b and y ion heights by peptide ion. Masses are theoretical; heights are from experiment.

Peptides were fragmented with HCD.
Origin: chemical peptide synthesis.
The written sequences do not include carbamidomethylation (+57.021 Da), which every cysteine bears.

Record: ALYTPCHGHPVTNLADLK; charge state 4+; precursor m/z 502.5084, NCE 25
picco 147.113 int. 3 "y(1)"
picco 185.128 int. 19 "b(2)"
picco 260.197 int. 19 "y(2)"
picco 348.192 int. 1 "b(3)"
picco 375.224 int. 2 "y(3)"
picco 446.261 int. 4 "y(4)"
picco 485.782 int. 12 "y(9)^2+"
picco 487.914 int. 1 "y(13)^3+"
picco 519.235 int. 1 "b(9)^2+"
picco 520.265 int. 75 "y(14)^3+"
picco 521.258 int. 1 "b(14)^3+"
picco 553.947 int. 26 "y(15)^3+"
picco 559.345 int. 1 "y(5)"
picco 582.822 int. 2 "y(11)^2+"
picco 608.302 int. 55 "y(16)^3+"
picco 645.996 int. 10 "y(17)^3+"
picco 651.352 int. 6 "y(12)^2+"
picco 673.388 int. 2 "y(6)"
picco 724.841 int. 7 "b(13)^2+"
picco 731.367 int. 4 "y(13)^2+"
picco 774.436 int. 10 "y(7)"
picco 779.893 int. 100 "y(14)^2+"
picco 781.383 int. 3 "b(14)^2+"
picco 830.417 int. 8 "y(15)^2+"
picco 970.557 int. 6 "y(9)"

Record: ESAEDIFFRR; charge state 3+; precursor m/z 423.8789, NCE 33
picco 175.119 int. 39 "y(1)"
picco 217.082 int. 4 "b(2)"
picco 239.648 int. 4 "y(3)^2+"
picco 288.119 int. 1 "b(3)"
picco 313.182 int. 20 "y(4)^2+"
picco 331.220 int. 1 "y(2)"
picco 369.724 int. 100 "y(5)^2+"
picco 427.238 int. 82 "y(6)^2+"
picco 478.288 int. 6 "y(3)"
picco 491.759 int. 79 "y(7)^2+"
picco 527.277 int. 75 "y(8)^2+"
picco 570.793 int. 22 "y(9)^2+"
picco 625.357 int. 10 "y(4)"
picco 738.441 int. 2 "y(5)"
picco 853.468 int. 2 "y(6)"

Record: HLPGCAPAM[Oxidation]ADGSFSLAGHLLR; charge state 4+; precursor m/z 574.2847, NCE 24
picco 175.119 int. 5 "y(1)"
picco 251.150 int. 10 "b(2)"
picco 283.131 int. 3 "b(5)^2+"
picco 318.650 int. 6 "b(6)^2+"
picco 367.176 int. 5 "b(7)^2+"
picco 402.695 int. 17 "b(8)^2+"
picco 476.212 int. 5 "b(9)^2+"
picco 553.615 int. 100 "y(16)^3+"
picco 565.255 int. 17 "b(5)"
picco 577.294 int. 10 "y(17)^3+"
picco 579.325 int. 15 "y(11)^2+"
picco 595.367 int. 11 "y(5)"
picco 636.292 int. 62 "b(6)"
picco 636.838 int. 25 "y(12)^2+"
picco 666.405 int. 5 "y(6)"
picco 672.357 int. 36 "y(13)^2+"
picco 681.996 int. 15 "y(20)^3+"
picco 745.875 int. 39 "y(14)^2+"
picco 781.393 int. 24 "y(15)^2+"
picco 804.382 int. 19 "b(8)"
picco 829.920 int. 48 "y(16)^2+"

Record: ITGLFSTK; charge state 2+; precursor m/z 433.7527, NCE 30
picco 147.113 int. 21 "y(1)"
picco 215.139 int. 29 "b(2)"
picco 248.160 int. 7 "y(2)"
picco 272.160 int. 7 "b(3)"
picco 298.176 int. 3 "y(5)^2+"
picco 335.193 int. 16 "y(3)"
picco 377.211 int. 5 "y(7)^2+"
picco 482.261 int. 17 "y(4)"
picco 595.345 int. 3 "y(5)"
picco 652.366 int. 100 "y(6)"
picco 720.393 int. 23 "b(7)"
picco 753.414 int. 94 "y(7)"

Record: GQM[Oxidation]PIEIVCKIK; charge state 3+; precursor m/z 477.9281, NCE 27
picco 147.113 int. 7 "y(1)"
picco 186.087 int. 42 "b(2)"
picco 260.197 int. 5 "y(2)"
picco 274.665 int. 2 "y(4)^2+"
picco 324.199 int. 8 "y(5)^2+"
picco 333.123 int. 12 "b(3)"
picco 380.741 int. 9 "y(6)^2+"
picco 388.292 int. 4 "y(3)"
picco 430.175 int. 1 "b(4)"
picco 445.262 int. 5 "y(7)^2+"
picco 501.804 int. 7 "y(8)^2+"
picco 543.260 int. 3 "b(5)"
picco 548.323 int. 34 "y(4)"
picco 550.331 int. 81 "y(9)^2+"
picco 623.849 int. 100 "y(10)^2+"
picco 647.391 int. 30 "y(5)"
picco 672.302 int. 8 "b(6)"
picco 760.475 int. 16 "y(6)"
picco 785.386 int. 4 "b(7)"
picco 889.518 int. 24 "y(7)"
picco 1002.602 int. 6 "y(8)"
picco 1099.654 int. 2 "y(9)"

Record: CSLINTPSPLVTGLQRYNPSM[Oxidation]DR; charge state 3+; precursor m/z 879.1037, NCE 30
picco 175.119 int. 16 "y(1)"
picco 248.070 int. 28 "b(2)"
picco 361.154 int. 81 "b(3)"
picco 474.238 int. 19 "b(4)"
picco 727.346 int. 8 "y(12)^2+"
picco 873.413 int. 13 "b(8)"
picco 881.949 int. 14 "y(15)^2+"
picco 925.465 int. 13 "y(16)^2+"
picco 973.991 int. 100 "y(17)^2+"
picco 1024.515 int. 22 "y(18)^2+"
picco 1081.537 int. 74 "y(19)^2+"
picco 1138.079 int. 31 "y(20)^2+"

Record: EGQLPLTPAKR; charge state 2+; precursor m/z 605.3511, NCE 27
picco 175.119 int. 2 "y(1)"
picco 187.071 int. 1 "b(2)"
picco 286.679 int. 1 "y(5)^2+"
picco 303.214 int. 1 "y(2)"
picco 315.130 int. 48 "b(3)"
picco 374.251 int. 1 "y(3)"
picco 391.748 int. 14 "y(7)^2+"
picco 428.214 int. 12 "b(4)"
picco 448.290 int. 8 "y(8)^2+"
picco 471.304 int. 10 "y(4)"
picco 512.319 int. 2 "y(9)^2+"
picco 525.267 int. 1 "b(5)"
picco 540.830 int. 5 "y(10)^2+"
picco 572.352 int. 6 "y(5)"
picco 638.351 int. 1 "b(6)"
picco 685.436 int. 4 "y(6)"
picco 739.398 int. 2 "b(7)"
picco 782.488 int. 100 "y(7)"
picco 895.572 int. 8 "y(8)"
picco 907.488 int. 1 "b(9)"
picco 1023.631 int. 1 "y(9)"
picco 1035.583 int. 1 "b(10)"

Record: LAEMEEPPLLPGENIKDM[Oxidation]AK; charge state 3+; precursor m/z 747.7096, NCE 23
picco 147.113 int. 1 "y(1)"
picco 185.128 int. 11 "b(2)"
picco 314.171 int. 14 "b(3)"
picco 445.212 int. 5 "b(4)"
picco 559.779 int. 15 "y(10)^2+"
picco 574.254 int. 7 "b(5)"
picco 616.321 int. 2 "y(11)^2+"
picco 703.297 int. 17 "b(6)"
picco 721.390 int. 5 "y(13)^2+"
picco 721.391 int. 5 "y(6)"
picco 769.916 int. 100 "y(14)^2+"
picco 834.437 int. 19 "y(15)^2+"
picco 835.434 int. 5 "y(7)"
picco 898.959 int. 19 "y(16)^2+"
picco 964.477 int. 14 "y(8)"
picco 964.479 int. 14 "y(17)^2+"
picco 1029.000 int. 10 "y(18)^2+"
picco 1064.519 int. 4 "y(19)^2+"
picco 1118.551 int. 7 "y(10)"

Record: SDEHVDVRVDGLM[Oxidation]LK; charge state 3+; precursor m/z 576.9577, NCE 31
picco 147.113 int. 11 "y(1)"
picco 203.066 int. 11 "b(2)"
picco 260.197 int. 8 "y(2)"
picco 332.109 int. 2 "b(3)"
picco 407.232 int. 2 "y(3)"
picco 469.168 int. 18 "b(4)"
picco 469.720 int. 2 "b(8)^2+"
picco 474.271 int. 2 "y(8)^2+"
picco 523.805 int. 100 "y(9)^2+"
picco 568.236 int. 10 "b(5)"
picco 576.768 int. 5 "b(10)^2+"
picco 581.318 int. 15 "y(10)^2+"
picco 605.278 int. 6 "b(11)^2+"
picco 630.853 int. 23 "y(11)^2+"
picco 661.820 int. 14 "b(12)^2+"
picco 683.263 int. 49 "b(6)"
picco 692.365 int. 2 "y(6)"
picco 699.382 int. 15 "y(12)^2+"
picco 735.338 int. 15 "b(13)^2+"
picco 763.903 int. 7 "y(13)^2+"
picco 782.332 int. 1 "b(7)"
picco 791.433 int. 2 "y(7)"
picco 791.880 int. 1 "b(14)^2+"
picco 821.417 int. 2 "y(14)^2+"
picco 1161.630 int. 1 "y(10)"

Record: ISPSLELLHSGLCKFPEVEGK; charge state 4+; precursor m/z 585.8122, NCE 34
picco 147.113 int. 17 "y(1)"
picco 201.123 int. 50 "b(2)"
picco 204.134 int. 38 "y(2)"
picco 298.176 int. 9 "b(3)"
picco 329.674 int. 21 "y(6)^2+"
picco 333.177 int. 16 "y(3)"
picco 385.208 int. 3 "b(4)"
picco 403.208 int. 6 "y(7)^2+"
picco 432.245 int. 19 "y(4)"
picco 496.582 int. 4 "y(13)^3+"
picco 534.277 int. 3 "y(14)^3+"
picco 547.271 int. 6 "y(9)^2+"
picco 561.288 int. 12 "y(5)"
picco 571.971 int. 5 "y(15)^3+"
picco 614.985 int. 2 "y(16)^3+"
picco 632.324 int. 5 "y(11)^2+"
picco 652.680 int. 3 "y(17)^3+"
picco 658.341 int. 100 "y(6)"
picco 675.840 int. 15 "y(12)^2+"
picco 681.691 int. 11 "y(18)^3+"
picco 714.042 int. 18 "y(19)^3+"
picco 744.369 int. 26 "y(13)^2+"
picco 800.911 int. 10 "y(14)^2+"
picco 805.409 int. 28 "y(7)"
picco 857.453 int. 21 "y(15)^2+"
picco 921.975 int. 19 "y(16)^2+"
picco 933.504 int. 7 "y(8)"
picco 978.517 int. 12 "y(17)^2+"
picco 1022.033 int. 21 "y(18)^2+"
picco 1093.535 int. 6 "y(9)"
picco 1263.640 int. 6 "y(11)"
picco 1487.731 int. 2 "y(13)"

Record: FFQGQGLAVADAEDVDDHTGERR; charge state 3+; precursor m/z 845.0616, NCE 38
picco 175.119 int. 95 "y(1)"
picco 295.144 int. 33 "b(2)"
picco 331.220 int. 26 "y(2)"
picco 378.199 int. 75 "y(6)^2+"
picco 423.203 int. 20 "b(3)"
picco 435.712 int. 45 "y(7)^2+"
picco 493.226 int. 9 "y(8)^2+"
picco 517.284 int. 7 "y(4)"
picco 542.760 int. 57 "y(9)^2+"
picco 600.274 int. 19 "y(10)^2+"
picco 618.332 int. 9 "y(5)"
picco 700.313 int. 93 "y(12)^2+"
picco 755.391 int. 100 "y(6)"
picco 793.346 int. 20 "y(14)^2+"
picco 842.880 int. 19 "y(15)^2+"
picco 870.418 int. 35 "y(7)"
picco 878.398 int. 37 "y(16)^2+"
picco 963.451 int. 27 "y(18)^2+"
picco 1055.991 int. 24 "y(20)^2+"
picco 1084.513 int. 10 "y(9)"